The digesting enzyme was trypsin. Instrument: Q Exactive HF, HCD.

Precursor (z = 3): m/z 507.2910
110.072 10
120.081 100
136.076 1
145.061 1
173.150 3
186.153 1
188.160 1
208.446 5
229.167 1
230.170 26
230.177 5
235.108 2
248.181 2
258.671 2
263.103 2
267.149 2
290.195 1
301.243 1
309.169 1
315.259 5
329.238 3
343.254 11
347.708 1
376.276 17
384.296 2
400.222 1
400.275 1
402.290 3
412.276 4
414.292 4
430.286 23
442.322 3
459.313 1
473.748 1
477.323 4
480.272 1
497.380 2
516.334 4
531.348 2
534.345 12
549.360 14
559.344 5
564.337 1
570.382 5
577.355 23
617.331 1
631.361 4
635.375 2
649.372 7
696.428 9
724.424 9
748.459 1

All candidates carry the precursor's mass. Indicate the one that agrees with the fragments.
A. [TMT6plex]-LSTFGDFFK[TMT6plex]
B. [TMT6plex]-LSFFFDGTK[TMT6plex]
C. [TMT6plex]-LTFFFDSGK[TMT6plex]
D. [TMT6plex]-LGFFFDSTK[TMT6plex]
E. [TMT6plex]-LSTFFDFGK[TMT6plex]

Answer: B
The b and y ions that match come to 3 for A, 8 for B, 2 for C, 4 for D and 3 for E.

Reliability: 0.99
Fragment matches:
Imm-F 120.08
intact tag 230.17
b2 430.29
b3 577.36
y1 376.28
a3 549.36
y3 534.35
b1 343.25
b4 724.42
a4 696.43
y4 649.37
a1 315.26
b3-H2O 559.34
b2-H2O 412.28
y4-H2O 631.36
y3-H2O 516.33
y2 477.32
a2 402.29
int(SF) 235.11
y3-H2O^2+ 258.67
int(FD) 263.10
y2-H2O 459.31